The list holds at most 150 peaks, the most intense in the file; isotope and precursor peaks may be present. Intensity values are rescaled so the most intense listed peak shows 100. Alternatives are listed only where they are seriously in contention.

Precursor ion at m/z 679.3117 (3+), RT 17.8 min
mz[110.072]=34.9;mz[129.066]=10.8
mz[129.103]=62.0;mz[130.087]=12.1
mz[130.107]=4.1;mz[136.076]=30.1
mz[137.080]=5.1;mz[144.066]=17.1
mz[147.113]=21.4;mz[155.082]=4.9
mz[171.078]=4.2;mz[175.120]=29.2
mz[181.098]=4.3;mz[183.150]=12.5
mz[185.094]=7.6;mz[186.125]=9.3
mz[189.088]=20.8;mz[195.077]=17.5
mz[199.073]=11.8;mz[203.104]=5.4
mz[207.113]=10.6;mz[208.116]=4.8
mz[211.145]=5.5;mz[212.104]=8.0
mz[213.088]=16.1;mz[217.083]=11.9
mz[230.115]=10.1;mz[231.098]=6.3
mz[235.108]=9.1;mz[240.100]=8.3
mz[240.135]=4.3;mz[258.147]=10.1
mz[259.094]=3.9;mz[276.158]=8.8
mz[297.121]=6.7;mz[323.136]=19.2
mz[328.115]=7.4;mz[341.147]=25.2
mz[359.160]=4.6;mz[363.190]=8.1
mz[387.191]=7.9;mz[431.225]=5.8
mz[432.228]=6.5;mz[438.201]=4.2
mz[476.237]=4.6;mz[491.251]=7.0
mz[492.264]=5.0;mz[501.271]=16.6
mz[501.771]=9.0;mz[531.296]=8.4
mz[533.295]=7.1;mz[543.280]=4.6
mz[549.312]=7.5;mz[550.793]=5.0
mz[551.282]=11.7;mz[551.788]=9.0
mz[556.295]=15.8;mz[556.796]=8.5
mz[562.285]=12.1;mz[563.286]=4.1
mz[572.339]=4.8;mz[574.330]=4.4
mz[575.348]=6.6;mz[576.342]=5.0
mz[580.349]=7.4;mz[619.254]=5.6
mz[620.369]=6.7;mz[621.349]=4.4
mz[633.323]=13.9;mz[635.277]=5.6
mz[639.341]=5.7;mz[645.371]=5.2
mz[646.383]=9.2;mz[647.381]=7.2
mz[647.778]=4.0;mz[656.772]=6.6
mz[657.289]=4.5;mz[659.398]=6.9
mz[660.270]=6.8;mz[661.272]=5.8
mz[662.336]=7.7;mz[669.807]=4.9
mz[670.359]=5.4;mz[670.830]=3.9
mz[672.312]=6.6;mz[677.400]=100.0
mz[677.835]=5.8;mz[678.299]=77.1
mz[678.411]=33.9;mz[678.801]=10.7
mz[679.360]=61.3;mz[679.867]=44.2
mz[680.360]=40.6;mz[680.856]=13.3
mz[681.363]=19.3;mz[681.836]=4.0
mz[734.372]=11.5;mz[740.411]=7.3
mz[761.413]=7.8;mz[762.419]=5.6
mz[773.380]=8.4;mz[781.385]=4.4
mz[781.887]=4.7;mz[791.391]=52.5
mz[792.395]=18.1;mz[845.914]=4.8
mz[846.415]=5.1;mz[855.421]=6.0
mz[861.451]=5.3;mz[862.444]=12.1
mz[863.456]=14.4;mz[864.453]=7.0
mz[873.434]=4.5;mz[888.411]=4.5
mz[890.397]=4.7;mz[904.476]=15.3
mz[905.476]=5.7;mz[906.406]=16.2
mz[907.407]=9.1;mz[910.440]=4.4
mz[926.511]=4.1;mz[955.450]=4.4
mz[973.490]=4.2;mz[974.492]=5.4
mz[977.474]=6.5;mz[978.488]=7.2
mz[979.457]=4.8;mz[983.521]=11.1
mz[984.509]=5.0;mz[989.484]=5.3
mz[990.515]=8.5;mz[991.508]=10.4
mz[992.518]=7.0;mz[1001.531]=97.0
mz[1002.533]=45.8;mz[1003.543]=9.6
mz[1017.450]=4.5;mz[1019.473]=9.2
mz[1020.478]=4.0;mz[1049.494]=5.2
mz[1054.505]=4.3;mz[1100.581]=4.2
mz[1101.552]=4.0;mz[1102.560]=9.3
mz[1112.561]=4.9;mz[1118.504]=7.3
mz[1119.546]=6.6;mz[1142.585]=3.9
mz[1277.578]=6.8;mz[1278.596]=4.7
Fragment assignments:
y1 +K: 147.11
y2 +E: 276.16
y3²⁺ +E: 203.10
y4 +K: 533.30
y5 +E: 662.34
y6 +E: 791.39
y7 +D: 906.41
y8 +I: 1019.47
y10 +EE: 1277.58
y13²⁺ +GKV: 781.39
y14²⁺ +E: 845.91
y15²⁺ +E: 910.44
b2 +DT: 217.08
b8: 888.41
b9 +E: 1017.45
y1-H2O: 129.10
y1-NH3: 130.09
y2-H2O: 258.15
y3-H2O: 387.19
y6-H2O: 773.38
b2-H2O: 199.07
b3-H2O: 328.12
a2: 189.09
y1-H2O iso1: 130.11
y13²⁺ iso1: 781.89
y6 iso1: 792.40
y14²⁺ iso1: 846.42
y7 iso1: 907.41
y8 iso1: 1020.48
Sequence: DTEEGKVEEIDEEKEEK
Posterior probability: 99%
Elemental formula: C83H134N20O39
Precursor mass error: +0.8 ppm
Share of listed intensity explained: 20%
Backbone bonds with an ion: 13 of 16
Observed mass: 2034.913 Da
Order taken from the database: D1-T2, G5-V7

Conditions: Enzyme used for proteolysis: trypsin. Fragmentation used: HCD.